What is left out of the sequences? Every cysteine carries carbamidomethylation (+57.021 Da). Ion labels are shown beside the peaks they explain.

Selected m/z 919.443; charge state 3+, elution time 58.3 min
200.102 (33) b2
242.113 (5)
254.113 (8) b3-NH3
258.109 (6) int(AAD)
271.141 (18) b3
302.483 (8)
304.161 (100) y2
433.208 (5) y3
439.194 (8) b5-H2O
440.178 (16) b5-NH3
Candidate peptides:
#1 QAAADVAEAQAREEEAVEAVREEER | tentative

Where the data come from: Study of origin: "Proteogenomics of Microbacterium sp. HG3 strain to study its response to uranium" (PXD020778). The sample derives from Microbacterium sp. Sample details: strain: HG3. Proteolysis: trypsin. What were the spectra measured on? Q Exactive HF.